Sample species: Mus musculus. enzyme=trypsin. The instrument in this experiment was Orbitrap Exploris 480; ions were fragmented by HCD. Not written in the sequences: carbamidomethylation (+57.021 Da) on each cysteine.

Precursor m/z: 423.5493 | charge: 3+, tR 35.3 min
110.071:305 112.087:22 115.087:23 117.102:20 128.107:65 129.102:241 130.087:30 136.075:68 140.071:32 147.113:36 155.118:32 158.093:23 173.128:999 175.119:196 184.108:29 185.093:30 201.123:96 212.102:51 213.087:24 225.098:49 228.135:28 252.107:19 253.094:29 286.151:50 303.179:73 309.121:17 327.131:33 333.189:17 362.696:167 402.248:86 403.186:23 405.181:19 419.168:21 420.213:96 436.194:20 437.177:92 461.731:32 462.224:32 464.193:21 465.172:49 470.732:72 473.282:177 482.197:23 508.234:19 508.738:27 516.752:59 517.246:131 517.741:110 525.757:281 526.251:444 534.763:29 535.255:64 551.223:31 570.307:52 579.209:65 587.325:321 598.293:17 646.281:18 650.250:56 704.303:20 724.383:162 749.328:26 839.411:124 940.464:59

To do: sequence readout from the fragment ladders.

A precursor at m/z 423.5493 with charge 3+ means a neutral mass of 1267.626 Da.

y ions in order from the C-terminus, measured from water plus a proton (19.018):
y1 175.119: +156.101 = R
y2 303.179: +128.060 = Q
y3 402.248: +99.069 = V
y4 473.282: +71.034 = A
y5 587.325: +114.043 = N
y6 724.383: +137.058 = H
y7 839.411: +115.028 = D
y8 940.464: +101.053 = T
Whole peptide (MH+) minus the last y ion: 328.17 = an unread stretch

These singly charged ions give only part of the sequence: {328.17}TDHNAVQR.

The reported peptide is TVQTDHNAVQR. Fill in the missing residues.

Gap 328.17 -> TVQ (328.175)
The whole peptide comes to 1267.627 Da, against 1267.626 measured.

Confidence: 99%
Ions assigned: y1+ = 175.12; y2+ = 303.18; y3+ = 402.25; y4+ = 473.28; y5+ = 587.33; y6+ = 724.38; y6++ = 362.70; y7+ = 839.41; y7++ = 420.21; y8+ = 940.46; y8++ = 470.73; y9++ = 534.76; b2+ = 201.12; y1-NH3+ = 158.09; y2-NH3+ = 286.15; y8-H2O++ = 461.73; y8-NH3++ = 462.22; y9-H2O++ = 525.76; y9-NH3++ = 526.25; a2+ = 173.13; internal DH-CO = 225.10; internal VQ = 228.14; internal HN = 252.11; internal DH = 253.09; internal QTDH = 482.20; immonium H = 110.07; immonium R-NH3 = 112.09